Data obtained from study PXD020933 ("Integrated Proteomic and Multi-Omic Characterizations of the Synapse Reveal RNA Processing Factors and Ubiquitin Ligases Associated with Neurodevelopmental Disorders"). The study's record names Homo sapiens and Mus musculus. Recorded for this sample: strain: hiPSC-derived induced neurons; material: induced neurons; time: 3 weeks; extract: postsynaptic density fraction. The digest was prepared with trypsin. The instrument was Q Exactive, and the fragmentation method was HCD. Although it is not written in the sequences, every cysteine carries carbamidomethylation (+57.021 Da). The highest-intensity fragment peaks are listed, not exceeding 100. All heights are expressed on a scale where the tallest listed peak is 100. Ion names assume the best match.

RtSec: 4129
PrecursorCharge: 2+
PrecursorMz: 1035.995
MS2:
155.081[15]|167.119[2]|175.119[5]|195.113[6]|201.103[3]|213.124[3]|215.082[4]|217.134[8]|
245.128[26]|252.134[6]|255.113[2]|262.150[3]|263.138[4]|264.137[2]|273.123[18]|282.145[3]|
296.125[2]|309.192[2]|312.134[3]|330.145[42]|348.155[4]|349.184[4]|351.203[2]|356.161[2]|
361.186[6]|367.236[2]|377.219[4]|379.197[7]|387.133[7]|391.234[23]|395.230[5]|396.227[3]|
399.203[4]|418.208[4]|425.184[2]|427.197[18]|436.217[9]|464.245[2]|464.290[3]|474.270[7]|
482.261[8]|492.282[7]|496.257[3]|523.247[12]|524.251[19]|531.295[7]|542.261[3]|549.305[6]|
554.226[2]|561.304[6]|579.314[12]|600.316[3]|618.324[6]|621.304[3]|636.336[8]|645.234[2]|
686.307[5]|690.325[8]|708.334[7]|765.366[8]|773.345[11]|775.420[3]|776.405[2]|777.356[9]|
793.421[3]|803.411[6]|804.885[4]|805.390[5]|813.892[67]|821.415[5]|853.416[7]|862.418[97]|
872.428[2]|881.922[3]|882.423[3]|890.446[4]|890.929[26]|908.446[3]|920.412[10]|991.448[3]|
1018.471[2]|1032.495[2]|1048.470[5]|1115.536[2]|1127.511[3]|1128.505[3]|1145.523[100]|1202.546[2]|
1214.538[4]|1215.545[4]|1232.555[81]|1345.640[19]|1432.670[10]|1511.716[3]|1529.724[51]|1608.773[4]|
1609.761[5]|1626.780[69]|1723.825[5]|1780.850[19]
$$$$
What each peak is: y11 1145.523; y17^2 862.418; y12 1232.555; y16 1626.780; y16^2 813.892; y15 1529.724; b3-18 330.145; y18^2 890.929; b5-18 524.251; y13 1345.640; y18 1780.850; b4-18 427.197; b2-18 273.123; int. GP 155.081; int. PPPSLS 579.314; y5 523.247; y7 773.345; y8 920.412; y14 1432.670; y4 436.217; int. PPSLS 482.261; y15^2 765.366; int. PPPSL 492.282; b7-18 708.334; y17-18^2 853.416; int. PPPS 379.197; int. GPP 252.134; int. PP 195.113; y17 1723.825; y10 1048.470; y16-18^2 M+1 805.390; y16-17 1609.761; y1 175.119; int. PPSL 395.230; y6 686.307; b8-18 821.415; y4-18 418.208; y3 349.184; y12-18 M+1 1215.545; y12-18 1214.538; int. FGPP 399.203; a2 263.138; y16-18^2 804.885; y16-18 1608.773; b3 348.155; b9-18 908.446; y18-17^2 882.423; int. PPS 282.145; b6-18 621.304; y9 991.448; b5 542.261; y15-18 1511.716; y2 262.150; y11-17 1128.505; y18-18^2 881.922; y11-18 1127.511; int. PP-28 167.119
Leading candidate: (ac)-TFGPPPSLSPGAFSYSSSSR
Conf.: uncertain